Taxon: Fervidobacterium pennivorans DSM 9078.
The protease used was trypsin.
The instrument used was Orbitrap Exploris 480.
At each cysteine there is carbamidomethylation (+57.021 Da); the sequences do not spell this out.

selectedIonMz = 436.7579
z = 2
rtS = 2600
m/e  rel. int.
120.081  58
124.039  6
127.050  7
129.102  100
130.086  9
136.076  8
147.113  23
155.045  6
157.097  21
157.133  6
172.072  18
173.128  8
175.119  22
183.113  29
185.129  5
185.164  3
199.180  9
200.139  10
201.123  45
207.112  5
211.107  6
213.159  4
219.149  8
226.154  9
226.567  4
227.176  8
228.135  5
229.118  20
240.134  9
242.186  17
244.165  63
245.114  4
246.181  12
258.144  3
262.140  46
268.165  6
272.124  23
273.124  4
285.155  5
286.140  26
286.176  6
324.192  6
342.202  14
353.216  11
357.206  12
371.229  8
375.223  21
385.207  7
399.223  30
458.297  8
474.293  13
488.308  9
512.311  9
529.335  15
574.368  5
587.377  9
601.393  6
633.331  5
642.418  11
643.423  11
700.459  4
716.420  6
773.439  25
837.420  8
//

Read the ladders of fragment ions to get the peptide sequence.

Precursor (2+) at m/z 436.7579: neutral mass 871.501 Da.

For the y series, read from the C-terminus and start from water plus a proton (19.018):
y2 262.140: +243.122 = a gap that may be D + K, or R + S (this step gives no order)
y3 375.223: +113.083 = L/I
y4 488.308: +113.085 = L/I
y5 601.393: +113.085 = L/I
y6 716.420: +115.027 = D
y7 773.439: +57.019 = G
End of the y ladder to MH+: 99.07 = V

Starting from a proton (1.007), the b series reads from the N-terminus:
b ion 157.097: +156.090 = a gap that may be R, or G + V (this step gives no order)
b ion 272.124: +115.027 = D
b ion 385.207: +113.083 = L/I

Partial sequence: VGDLLL<243.122>. L is written for L/I.

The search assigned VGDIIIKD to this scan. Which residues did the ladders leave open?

243.122: KD, 243.122 by calculation
Total: 871.501 Da calculated, 871.501 Da from the precursor.

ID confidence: 0.99
Marked peaks:
* 129.102 = a2
* 262.140 = y2
* 399.223 = int(GDII)
* 286.140 = int(GDI)
* 773.439 = y7
* 272.124 = b3
* 375.223 = y3
* 157.097 = b2
* 342.202 = int(DII)
* 488.308 = y4
* 385.207 = b4
* 601.393 = y5
* 716.420 = y6
* 245.114 = y2-NH3